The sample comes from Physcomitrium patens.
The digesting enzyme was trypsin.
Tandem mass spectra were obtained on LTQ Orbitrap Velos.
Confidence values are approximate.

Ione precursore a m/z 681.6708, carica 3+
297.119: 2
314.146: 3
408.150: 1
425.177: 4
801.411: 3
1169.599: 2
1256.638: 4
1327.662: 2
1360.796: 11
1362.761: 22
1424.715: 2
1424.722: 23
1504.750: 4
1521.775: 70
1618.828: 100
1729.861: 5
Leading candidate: [-17.0265]-QANQPPPASGSGAATEARPPR
Chance of being right: 0.90
Calculated monoisotopic mass: 2041.9930 Da; Error: -1.2 ppm; Matched intensity: 86%; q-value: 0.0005; Protein match: Uncharacterized protein (LOC112278411, A9S7P3); Protein positions: 232-252; Organism: Physcomitrium patens; Order not shown by the fragments: Q1-N3, G10-R21
Matched peaks: 1169.599 -> y12, 1256.638 -> y13, 1327.662 -> y14, 1424.722 -> y15, 1521.775 -> y16, 1618.828 -> y17, 297.119 -> b3, 425.177 -> b4, 1504.750 -> y16-17, 801.411 -> y17-17(2+), 1729.861 -> y18-17, 408.150 -> b4-17, 314.146 -> int ANQ